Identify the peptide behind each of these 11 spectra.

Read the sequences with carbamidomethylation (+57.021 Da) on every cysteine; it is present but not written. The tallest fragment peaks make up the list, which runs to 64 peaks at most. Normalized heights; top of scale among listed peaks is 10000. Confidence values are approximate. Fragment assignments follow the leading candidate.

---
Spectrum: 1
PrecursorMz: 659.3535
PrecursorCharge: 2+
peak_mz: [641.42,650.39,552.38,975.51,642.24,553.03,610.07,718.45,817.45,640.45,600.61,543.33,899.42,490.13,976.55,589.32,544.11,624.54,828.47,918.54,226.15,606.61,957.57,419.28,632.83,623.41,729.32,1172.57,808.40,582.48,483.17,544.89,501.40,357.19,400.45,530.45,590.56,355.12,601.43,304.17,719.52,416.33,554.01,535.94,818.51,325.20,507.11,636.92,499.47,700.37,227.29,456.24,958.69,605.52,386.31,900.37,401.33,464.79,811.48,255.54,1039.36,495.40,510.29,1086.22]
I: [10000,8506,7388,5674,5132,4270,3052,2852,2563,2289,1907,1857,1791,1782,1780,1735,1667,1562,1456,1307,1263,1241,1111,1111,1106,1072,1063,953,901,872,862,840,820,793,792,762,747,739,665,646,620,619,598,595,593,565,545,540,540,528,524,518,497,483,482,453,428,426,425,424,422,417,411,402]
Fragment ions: 419.28 y4+, 490.13 y5+ +A, 589.32 y6+ +V, 718.45 y7+ +E, 817.45 y8+ +V, 918.54 y9+ +T, 975.51 y10+ +G, 552.38 y11++ +K, 610.07 y12++ +D, 501.40 b5+, 729.32 b7+ +VE, 828.47 b8+ +V, 899.42 b9+ +A, 700.37 y7-H2O+, 957.57 y10-H2O+, 543.33 y11-H2O++, 325.20 b3-H2O+, 483.17 b5-H2O+, 811.48 b8-NH3+, 650.39 precursor-H2O++, 719.52 y7+ 13C, 818.51 y8+ 13C, 900.37 b9+ 13C, 958.69 y10-H2O+ 13C, 976.55 y10+ 13C
Best hit: VDKGTVEVAGTNK, probability 0.99
Formula: C55H96N16O21; Matched intensity: 51%; Bonds covered: 9 of 12; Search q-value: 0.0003; Precursor neutral mass: 1316.692 Da

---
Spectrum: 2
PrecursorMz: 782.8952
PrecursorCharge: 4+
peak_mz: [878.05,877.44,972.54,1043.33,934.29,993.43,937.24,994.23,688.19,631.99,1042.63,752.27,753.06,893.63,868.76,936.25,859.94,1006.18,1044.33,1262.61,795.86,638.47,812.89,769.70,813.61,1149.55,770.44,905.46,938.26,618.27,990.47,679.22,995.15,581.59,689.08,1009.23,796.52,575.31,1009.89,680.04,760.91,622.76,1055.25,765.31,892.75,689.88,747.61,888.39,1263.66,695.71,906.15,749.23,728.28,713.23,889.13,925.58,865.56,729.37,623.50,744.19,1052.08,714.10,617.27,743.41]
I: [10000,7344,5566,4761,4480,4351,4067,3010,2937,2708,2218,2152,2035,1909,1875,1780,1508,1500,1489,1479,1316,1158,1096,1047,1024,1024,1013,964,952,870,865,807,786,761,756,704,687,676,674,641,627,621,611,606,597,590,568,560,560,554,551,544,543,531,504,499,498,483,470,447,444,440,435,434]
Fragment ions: 638.47 y10++, 752.27 y12++ +EV, 795.86 y13++ +S, 877.44 y14++ +Y, 934.29 y15++ +L, 990.47 y16++ +L, 1055.25 y17++ +E, 859.94 y21+++, 905.46 y22+++ +H, 972.54 y24+++ +SL, 1006.18 y25+++ +T, 1149.55 b10+, 1262.61 b11+ +L, 631.99 b11++, 813.61 b14++ +LYS, 688.19 y11++ or b12++, 1263.66 b11+ 13C
Best hit: LTSLHPEIEELLYSEVDNNEHKFMLK, probability 0.99
Formula: C140H218N34O45S; Matched intensity: 38%; Bonds covered: 11 of 25; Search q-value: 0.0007; Precursor neutral mass: 3127.552 Da

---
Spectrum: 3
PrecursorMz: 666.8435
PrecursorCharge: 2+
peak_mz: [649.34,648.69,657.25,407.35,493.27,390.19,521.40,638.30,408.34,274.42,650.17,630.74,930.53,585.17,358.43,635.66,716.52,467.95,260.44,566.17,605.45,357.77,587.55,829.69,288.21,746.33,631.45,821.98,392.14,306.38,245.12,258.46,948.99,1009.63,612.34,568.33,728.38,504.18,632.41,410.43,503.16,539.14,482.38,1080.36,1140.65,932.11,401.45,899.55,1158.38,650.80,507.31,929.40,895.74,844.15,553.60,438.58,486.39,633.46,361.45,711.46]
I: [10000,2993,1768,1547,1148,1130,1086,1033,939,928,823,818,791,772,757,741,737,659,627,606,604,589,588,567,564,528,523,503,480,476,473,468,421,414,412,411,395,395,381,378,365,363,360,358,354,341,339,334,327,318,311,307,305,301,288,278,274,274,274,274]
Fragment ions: 288.21 y2+ +LR, 401.45 y3+ +L, 587.55 y4+ +W, 716.52 y5+ +E, 829.69 y6+ +I, 930.53 y7+ +T, 274.42 b3+ +TDG, 504.18 b5+ +ET, 746.33 b7+ +IE, 521.40 y8-H2O++, 486.39 b5-H2O+, 728.38 b7-H2O+, 1140.65 b10-H2O+
Best hit: TDGETIEWLLR, probability 0.90
Formula: C59H93N15O20; Matched intensity: 16%; Bonds covered: 7 of 10; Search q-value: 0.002; Precursor neutral mass: 1331.672 Da

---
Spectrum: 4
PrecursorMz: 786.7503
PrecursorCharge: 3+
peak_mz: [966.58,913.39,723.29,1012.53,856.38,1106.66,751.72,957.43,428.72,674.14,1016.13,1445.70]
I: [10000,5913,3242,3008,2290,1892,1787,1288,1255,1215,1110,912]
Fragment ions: 856.38 y8+, 428.72 y8++, 913.39 y9+ +G, 1012.53 y10+ +V, 966.58 y18++, 1016.13 y19++ +V, 674.14 b12++, 1445.70 b13+ +V, 751.72 b14++ +G, 1106.66 b21++, 957.43 y18-H2O++, 723.29 b13++ or y14++
Best hit: DIVVPNFENGNFVGPTLLADVK, probability 0.90
Formula: C108H168N26O33; Matched intensity: 100%; Bonds covered: 6 of 21; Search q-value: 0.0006; Precursor neutral mass: 2357.229 Da

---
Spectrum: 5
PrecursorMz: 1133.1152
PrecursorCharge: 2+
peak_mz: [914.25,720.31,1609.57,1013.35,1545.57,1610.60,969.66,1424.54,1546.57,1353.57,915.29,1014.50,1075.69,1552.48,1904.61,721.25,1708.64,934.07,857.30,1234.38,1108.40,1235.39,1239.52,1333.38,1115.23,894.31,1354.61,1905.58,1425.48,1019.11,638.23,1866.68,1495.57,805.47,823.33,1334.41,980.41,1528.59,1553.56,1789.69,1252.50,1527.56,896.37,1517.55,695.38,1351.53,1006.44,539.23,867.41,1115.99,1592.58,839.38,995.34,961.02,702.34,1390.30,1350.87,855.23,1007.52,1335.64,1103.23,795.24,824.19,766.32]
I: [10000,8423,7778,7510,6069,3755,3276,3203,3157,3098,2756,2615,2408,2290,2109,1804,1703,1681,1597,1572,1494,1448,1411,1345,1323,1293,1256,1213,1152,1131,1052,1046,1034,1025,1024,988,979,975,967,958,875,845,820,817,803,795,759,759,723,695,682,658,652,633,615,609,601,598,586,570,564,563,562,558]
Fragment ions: 720.31 y6+, 857.30 y7+ +H, 914.25 y8+ +G, 1013.35 y9+ +V, 1239.52 y11+ +LI, 1353.57 y12+ +N, 1424.54 y13+ +A, 1495.57 y14+ +A, 1552.48 y15+ +G, 1609.57 y16+ +G, 805.47 y16++, 1708.64 y17+ +V, 855.23 y17++, 1866.68 y19+ +GT, 934.07 y19++, 969.66 y20++ +A, 1019.11 y21++ +V, 1075.69 y22++ +L, 1252.50 b14+, 1351.53 b15+ +V, 1545.57 b17+ +GH, 1789.69 b19+ +PF, 1904.61 b20+ +D, 702.34 y6-H2O+, 839.38 y7-H2O+, 995.34 y9-H2O+, 1108.40 y10-H2O+, 1592.58 y16-NH3+, 539.23 b6-H2O+, 638.23 b7-H2O+, 823.33 b10-H2O+, 894.31 b11-H2O+, 1234.38 b14-H2O+, 1527.56 b17-H2O+, 1528.59 b17-NH3+, 1517.55 a17+, 896.37 y8-H2O+ or y18-H2O++, 721.25 y6+ 13C, 824.19 b10-H2O+ 13C, 915.29 y8+ 13C, 1014.50 y9+ 13C, 1235.39 b14-H2O+ 13C, 1354.61 y12+ 13C, 1425.48 y13+ 13C, 1546.57 b17+ 13C, 1553.56 y15+ 13C, 1610.60 y16+ 13C, 1905.58 b20+ 13C
Best hit: DLVAGTVGGAANLIVGHPFDTIK, probability 0.99
Formula: C102H165N27O31; Matched intensity: 89%; Bonds covered: 17 of 22; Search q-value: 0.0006; Organism: Oryza sativa; Precursor neutral mass: 2264.216 Da

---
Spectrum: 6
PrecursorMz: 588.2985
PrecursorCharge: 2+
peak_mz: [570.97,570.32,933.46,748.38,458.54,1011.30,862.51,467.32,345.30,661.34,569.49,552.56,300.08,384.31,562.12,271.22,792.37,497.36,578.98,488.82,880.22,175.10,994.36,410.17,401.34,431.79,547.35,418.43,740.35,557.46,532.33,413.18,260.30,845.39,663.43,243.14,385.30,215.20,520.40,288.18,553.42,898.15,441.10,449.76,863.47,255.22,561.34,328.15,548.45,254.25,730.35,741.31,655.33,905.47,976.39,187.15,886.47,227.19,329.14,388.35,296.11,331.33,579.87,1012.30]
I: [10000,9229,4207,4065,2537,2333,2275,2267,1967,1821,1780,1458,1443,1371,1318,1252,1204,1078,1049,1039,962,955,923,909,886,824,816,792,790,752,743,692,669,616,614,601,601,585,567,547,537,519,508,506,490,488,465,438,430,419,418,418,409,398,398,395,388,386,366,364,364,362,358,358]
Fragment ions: 260.30 y2+ +LK, 418.43 y4+ +SA, 547.35 y5+ +E, 661.34 y6+ +N, 748.38 y7+ +S, 862.51 y8+ +N, 431.79 y8++, 933.46 y9+ +A, 467.32 y9++, 401.34 y4-NH3+, 296.11 b3-H2O+, 410.17 b4-H2O+, 497.36 b5-H2O+, 740.35 b7-H2O+, 215.20 a2+, 863.47 y8+ 13C
Best hit: EIANSNESALK, probability 0.99
Formula: C48H82N14O20; Matched intensity: 29%; Bonds covered: 7 of 10; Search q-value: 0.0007; Organism: Oryza sativa; Precursor neutral mass: 1174.582 Da

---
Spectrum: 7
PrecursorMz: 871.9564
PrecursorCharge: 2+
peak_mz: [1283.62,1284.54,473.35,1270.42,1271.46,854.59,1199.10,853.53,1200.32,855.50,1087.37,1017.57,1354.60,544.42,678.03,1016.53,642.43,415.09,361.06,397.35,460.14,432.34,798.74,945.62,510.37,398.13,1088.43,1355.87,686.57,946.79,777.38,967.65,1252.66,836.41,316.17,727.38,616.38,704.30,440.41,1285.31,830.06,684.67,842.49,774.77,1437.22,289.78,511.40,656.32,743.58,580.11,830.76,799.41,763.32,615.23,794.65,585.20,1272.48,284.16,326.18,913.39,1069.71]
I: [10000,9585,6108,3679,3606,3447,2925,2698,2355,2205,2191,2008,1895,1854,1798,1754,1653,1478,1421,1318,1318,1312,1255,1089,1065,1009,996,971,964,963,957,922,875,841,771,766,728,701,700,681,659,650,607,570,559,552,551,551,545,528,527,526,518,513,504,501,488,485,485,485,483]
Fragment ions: 473.35 y5+, 615.23 y7+ +AA, 686.57 y8+ +A, 743.58 y9+ +G, 945.62 y11+ +DS, 1016.53 y12+ +A, 1087.37 y13+ +A, 1283.62 y15+ +PV, 642.43 y15++, 1354.60 y16+ +A, 678.03 y16++, 460.14 b5+, 656.32 b7+ +PV, 727.38 b8+ +A, 913.39 b10+ +AD, 1270.42 b15+, 1069.71 y13-H2O+, 1252.66 b15-H2O+, 361.06 a4+, 432.34 a5+, 544.42 y6+ or y13++, 798.74 y19++ or b9+, 1088.43 y13+ 13C, 1271.46 b15+ 13C, 1284.54 y15+ 13C
Best hit: FAVAAPVAADSGAAAPSAAK, probability 0.99
Formula: C77H123N21O25; Matched intensity: 60%; Bonds covered: 10 of 19; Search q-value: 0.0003; Precursor neutral mass: 1741.898 Da

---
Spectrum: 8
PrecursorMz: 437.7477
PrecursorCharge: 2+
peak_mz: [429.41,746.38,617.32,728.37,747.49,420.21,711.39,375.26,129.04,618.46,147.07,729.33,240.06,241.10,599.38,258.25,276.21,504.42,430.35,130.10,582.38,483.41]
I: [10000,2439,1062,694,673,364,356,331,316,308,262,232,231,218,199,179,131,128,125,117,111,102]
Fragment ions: 147.07 y1+ +K, 276.21 y2+ +E, 375.26 y3+ +V, 617.32 y5+ +LE, 746.38 y6+ +E, 129.04 y1-H2O+, 240.06 b2-H2O+, 582.38 b5-NH3+, 711.39 b6-NH3+, 618.46 y5+ 13C, 747.49 y6+ 13C
Best hit: KELEVEK, probability 0.99
Formula: C38H67N9O14; Matched intensity: 33%; Bonds covered: 5 of 6; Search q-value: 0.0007; Precursor neutral mass: 873.481 Da

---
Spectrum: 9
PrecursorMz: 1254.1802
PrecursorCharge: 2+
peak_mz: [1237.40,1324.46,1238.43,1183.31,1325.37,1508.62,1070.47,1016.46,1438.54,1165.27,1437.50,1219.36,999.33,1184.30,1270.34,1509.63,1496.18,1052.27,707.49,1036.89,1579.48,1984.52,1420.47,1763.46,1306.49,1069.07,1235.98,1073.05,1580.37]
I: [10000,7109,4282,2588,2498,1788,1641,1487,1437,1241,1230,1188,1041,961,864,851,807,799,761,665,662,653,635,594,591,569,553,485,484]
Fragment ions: 1237.40 y11+, 1324.46 y12+ +S, 1437.50 y13+ +L, 1508.62 y14+ +A, 1579.48 y15+ +A, 1016.46 y20++, 999.33 b10+, 1070.47 b11+ +A, 1183.31 b12+ +L, 1270.34 b13+ +S, 1438.54 b15+ +PA, 1219.36 y11-H2O+, 1306.49 y12-H2O+, 1184.30 b12+ 13C, 1238.43 y11+ 13C, 1325.37 y12+ 13C, 1509.63 y14+ 13C, 1580.37 y15+ 13C
Best hit: SFELPGLLAAALSPAGTFLQTFQK, probability 0.90
Formula: C118H183N27O33; Matched intensity: 84%; Bonds covered: 7 of 23; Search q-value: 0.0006; Precursor neutral mass: 2506.346 Da

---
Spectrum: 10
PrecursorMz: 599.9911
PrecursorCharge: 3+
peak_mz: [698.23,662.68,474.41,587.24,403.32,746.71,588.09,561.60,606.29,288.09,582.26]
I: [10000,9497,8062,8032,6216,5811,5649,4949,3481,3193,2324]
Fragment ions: 288.09 y2+ +LR, 606.29 y9++, 474.41 b5+, 587.24 b6+ +L, 403.32 y3+ or b4+, 698.23 y11++ or b12++
Best hit: SAFPALKEM[Oxidation]KLYDLR, probability 0.90; or IPAEVASEIETAIADLR, probability 0.05
The evidence is split between these peptides.
Formula: C82H132N20O23S; Matched intensity: 58%; Bonds covered: 3 of 14; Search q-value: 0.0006; Organism: Oryza sativa; Precursor neutral mass: 1796.951 Da

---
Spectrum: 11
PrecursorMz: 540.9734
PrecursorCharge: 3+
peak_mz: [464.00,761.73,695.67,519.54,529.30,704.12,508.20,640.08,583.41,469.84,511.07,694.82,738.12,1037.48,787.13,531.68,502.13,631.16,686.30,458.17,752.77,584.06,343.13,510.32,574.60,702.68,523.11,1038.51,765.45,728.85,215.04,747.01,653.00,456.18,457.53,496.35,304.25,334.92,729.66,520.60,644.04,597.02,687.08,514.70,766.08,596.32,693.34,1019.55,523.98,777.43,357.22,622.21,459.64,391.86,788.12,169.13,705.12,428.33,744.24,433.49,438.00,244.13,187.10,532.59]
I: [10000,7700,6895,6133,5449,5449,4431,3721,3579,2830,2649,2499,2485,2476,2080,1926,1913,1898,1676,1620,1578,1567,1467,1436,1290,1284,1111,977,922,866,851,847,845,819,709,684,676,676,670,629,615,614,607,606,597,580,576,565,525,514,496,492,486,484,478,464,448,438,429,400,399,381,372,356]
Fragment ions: 391.86 y8++, 1037.48 y11+ +PGT, 519.54 y11++, 583.41 y12++ +K, 640.08 y13++ +L, 704.12 y14++ +Q, 469.84 y14+++, 761.73 y15++ +D, 508.20 y15+++, 215.04 b2+ +VD, 343.13 b3+ +Q, 456.18 b4+ +L, 584.06 b5+ +K, 596.32 b12++, 653.00 b13++ +L, 702.68 b14++ +V, 510.32 y11-H2O++, 694.82 y14-H2O++, 728.85 b15-H2O++, 187.10 a2+, 738.12 b15++ or b7+, 1038.51 y11+ 13C
Best hit: VDQLKPGTGGHTLVAK, probability 0.99
Formula: C71H121N21O22; Matched intensity: 48%; Bonds covered: 9 of 15; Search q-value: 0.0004; Organism: Oryza sativa; Precursor neutral mass: 1619.898 Da

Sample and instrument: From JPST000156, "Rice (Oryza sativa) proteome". The biological source of the sample is Oryza sativa. Tryptic digests of cultured rice cell proteins, optionally fractionated by SCX or IEF; nanoLC-MS/MS on an LTQ Orbitrap hybrid ion trap-orbitrap. The peptides result from digestion with trypsin. Measurements were performed with LTQ Orbitrap as the instrument. Fragment m/z values are accurate only to about 0.5.